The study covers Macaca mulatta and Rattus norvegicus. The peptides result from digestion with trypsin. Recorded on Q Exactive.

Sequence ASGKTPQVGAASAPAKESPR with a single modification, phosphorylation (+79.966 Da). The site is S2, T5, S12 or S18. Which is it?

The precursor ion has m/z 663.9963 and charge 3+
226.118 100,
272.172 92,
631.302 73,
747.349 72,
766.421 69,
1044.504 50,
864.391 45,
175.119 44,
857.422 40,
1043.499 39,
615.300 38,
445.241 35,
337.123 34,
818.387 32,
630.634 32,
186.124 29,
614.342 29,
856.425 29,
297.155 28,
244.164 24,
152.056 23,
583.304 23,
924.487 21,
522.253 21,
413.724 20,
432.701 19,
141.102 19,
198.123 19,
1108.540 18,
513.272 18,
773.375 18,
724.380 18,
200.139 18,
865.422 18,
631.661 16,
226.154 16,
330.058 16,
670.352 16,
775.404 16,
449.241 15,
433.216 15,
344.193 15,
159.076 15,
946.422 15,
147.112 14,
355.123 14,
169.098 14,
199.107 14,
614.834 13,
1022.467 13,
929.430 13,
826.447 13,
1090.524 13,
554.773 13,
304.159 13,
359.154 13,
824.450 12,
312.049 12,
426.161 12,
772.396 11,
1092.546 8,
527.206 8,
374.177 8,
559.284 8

The evidence from y7++ at 432.701 and y7 at 864.391 fits S18 and not S12. Placement on S18 fits b9++ at 413.724, b5 at 445.241 and y7 at 864.391; placement on T5 does not. Placement on S18 fits b9++ at 413.724, b5 at 445.241 and y7 at 864.391; placement on S2 does not. S18 is the site: ASGKTPQVGAASAPAKES[Phospho]PR.

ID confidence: 0.99
Ion assignments:
* 159.08 = b2
* 175.12 = y1
* 272.17 = y2
* 344.19 = b4
* 413.72 = b9++
* 432.70 = y7++
* 445.24 = b5
* 449.24 = b10++
* 670.35 = b7
* 724.38 = y15-H3PO4++
* 766.42 = y7-H3PO4
* 773.38 = y15++
* 826.45 = b9
* 864.39 = y7
* 924.49 = y9-H3PO4
* 1022.47 = y9